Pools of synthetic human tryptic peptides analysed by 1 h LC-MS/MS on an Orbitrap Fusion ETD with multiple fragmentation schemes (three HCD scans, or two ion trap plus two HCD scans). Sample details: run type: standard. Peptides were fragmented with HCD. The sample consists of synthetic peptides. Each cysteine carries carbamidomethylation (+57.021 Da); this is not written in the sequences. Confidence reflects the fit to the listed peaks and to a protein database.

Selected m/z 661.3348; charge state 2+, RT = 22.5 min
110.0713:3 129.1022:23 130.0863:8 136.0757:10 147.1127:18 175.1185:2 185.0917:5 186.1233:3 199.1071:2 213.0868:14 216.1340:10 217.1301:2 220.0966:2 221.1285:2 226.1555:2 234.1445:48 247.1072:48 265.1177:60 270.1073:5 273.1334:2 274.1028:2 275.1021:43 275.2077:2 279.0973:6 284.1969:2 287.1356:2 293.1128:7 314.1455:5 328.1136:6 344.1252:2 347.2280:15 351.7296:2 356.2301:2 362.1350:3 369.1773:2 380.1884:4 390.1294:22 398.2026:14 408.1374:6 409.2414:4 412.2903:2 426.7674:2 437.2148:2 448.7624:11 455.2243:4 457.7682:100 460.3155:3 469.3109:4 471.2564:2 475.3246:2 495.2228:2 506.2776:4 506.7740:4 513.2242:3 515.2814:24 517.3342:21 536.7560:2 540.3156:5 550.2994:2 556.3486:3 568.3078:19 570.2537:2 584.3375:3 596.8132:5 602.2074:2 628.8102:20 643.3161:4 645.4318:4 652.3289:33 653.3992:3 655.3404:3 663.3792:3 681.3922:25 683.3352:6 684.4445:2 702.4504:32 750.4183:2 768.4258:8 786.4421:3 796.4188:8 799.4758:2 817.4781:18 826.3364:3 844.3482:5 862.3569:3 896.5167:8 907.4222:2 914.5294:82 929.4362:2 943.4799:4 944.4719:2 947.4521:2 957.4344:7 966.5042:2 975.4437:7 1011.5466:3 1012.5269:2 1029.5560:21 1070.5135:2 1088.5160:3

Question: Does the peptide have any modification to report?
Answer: No, none.

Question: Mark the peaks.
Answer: y1-H2O = 129.1022; y1-NH3 = 130.0863; imm. Y = 136.0757; y1 = 147.1127; int. DP-CO = 185.0917; int. GK = 186.1233; int. DP = 213.0868; y2-H2O = 216.1340; y2 = 234.1445; a2 = 265.1177; int. PDG = 270.1073; b2-H2O = 275.1021; int. YD = 279.0973; int. GII = 284.1969; b2 = 293.1128; int. DPD = 328.1136; y3 = 347.2280; y7++ = 351.7296; int. GKGI = 356.2301; b3-H2O = 390.1294; int. PDGK = 398.2026; b3 = 408.1374; y8++ = 409.2414; int. KGII = 412.2903; y9-H2O++ = 448.7624; int. PDGKG = 455.2243; y9++ = 457.7682; y4 = 460.3155; y10-H2O++ = 506.2776; y10-NH3++ = 506.7740; y10++ = 515.2814; y5 = 517.3342; int. PDGKGI = 568.3078; y11++ = 596.8132; b5-H2O = 602.2074; y6 = 645.4318; prec-H2O++ = 652.3289; y7-H2O = 684.4445; y7 = 702.4504; y8 = 817.4781; b8-H2O = 844.3482; b8 = 862.3569; y9-H2O = 896.5167; y9 = 914.5294; a9 = 947.4521; b9-H2O = 957.4344; b9 = 975.4437; y10-H2O = 1011.5466; y10-NH3 = 1012.5269; y10 = 1029.5560; b10-H2O = 1070.5135; b10 = 1088.5160

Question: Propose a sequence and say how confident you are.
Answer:
1) EYDPDGKGIISK (confident, 99%)

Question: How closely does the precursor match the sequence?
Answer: Error in ppm: -0.8 (calculated m/z 661.3353).

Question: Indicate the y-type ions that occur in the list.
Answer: y1, y2, y3, y4, y5, y6, y7, y8, y9, y10 and y11.

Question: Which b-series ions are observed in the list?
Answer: b2, b3, b8, b9 and b10.